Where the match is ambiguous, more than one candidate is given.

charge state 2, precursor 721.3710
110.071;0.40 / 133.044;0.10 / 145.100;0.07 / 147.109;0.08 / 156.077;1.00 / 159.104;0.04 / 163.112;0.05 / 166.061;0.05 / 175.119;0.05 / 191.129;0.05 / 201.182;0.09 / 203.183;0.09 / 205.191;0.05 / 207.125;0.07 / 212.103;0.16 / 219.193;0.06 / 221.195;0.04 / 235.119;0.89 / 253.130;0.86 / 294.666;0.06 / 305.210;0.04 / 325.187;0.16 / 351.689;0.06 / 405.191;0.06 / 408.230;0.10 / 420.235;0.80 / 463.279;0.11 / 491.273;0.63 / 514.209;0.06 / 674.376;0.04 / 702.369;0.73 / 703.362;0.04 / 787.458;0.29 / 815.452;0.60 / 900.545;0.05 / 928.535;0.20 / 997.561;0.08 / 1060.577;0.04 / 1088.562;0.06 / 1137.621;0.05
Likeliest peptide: [iTRAQ8plex]-DAPNLIC[Carbamidomethyl]TPH
Certainty: 99%
Modified residues: an iTRAQ 8-plex tag on the N-terminus and carbamidomethylation on C7
Monoisotopic mass: 1440.7338 Da
Precursor mass error: -4.4 ppm
Share of listed intensity explained: 85%
Backbone bonds with an ion: 8 of 9
Measured neutral mass: 1440.727 Da
Assignments:
156.077 y1
235.119 y2-18
253.130 y2
420.235 b1
702.369 b4
491.273 b2
815.452 b5
110.071 imm H
787.458 a5
928.535 b6
325.187 int PNL
212.103 int PN
463.279 a2
133.044 imm C(cam)
514.209 y4
1088.562 b7
900.545 a6
674.376 a4
305.210 whole tag
1060.577 a7

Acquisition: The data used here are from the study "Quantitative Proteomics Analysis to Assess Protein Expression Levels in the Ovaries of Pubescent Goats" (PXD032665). Biological source: Capra hircus. Sample details: strain: Anhui white goat; material: ovary; itraq mix: prepubertal and pubertal ovaries. Enzymatic digestion was performed using trypsin. Measured on Q Exactive HF.